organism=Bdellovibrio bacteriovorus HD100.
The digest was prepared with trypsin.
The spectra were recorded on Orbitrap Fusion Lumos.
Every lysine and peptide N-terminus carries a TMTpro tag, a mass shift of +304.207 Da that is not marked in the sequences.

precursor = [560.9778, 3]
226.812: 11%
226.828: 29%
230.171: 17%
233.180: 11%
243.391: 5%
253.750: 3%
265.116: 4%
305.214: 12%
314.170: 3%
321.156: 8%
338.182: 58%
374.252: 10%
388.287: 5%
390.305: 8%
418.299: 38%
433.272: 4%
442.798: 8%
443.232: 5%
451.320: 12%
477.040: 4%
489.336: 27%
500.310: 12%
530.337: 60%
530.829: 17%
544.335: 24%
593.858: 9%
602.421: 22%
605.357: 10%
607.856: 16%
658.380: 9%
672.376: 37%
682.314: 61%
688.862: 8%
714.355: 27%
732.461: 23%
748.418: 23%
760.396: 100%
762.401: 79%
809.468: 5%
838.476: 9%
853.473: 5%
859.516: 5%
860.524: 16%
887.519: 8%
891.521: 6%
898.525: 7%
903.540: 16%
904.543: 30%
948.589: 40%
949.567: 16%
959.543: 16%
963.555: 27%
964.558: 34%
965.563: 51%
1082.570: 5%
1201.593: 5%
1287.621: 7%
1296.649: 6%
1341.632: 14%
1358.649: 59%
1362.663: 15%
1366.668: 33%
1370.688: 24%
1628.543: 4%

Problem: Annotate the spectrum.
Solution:
338.182,y_2
682.314,y_6
442.798,b_2^2
500.310,b_3^2
607.856,b_6^2
672.376,b_7^2
321.156,y_2-NH3
305.214,intact tag

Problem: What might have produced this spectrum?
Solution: FKDSGAEYR [fairly high, 90%]

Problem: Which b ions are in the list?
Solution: b2, b3, b6 and b7.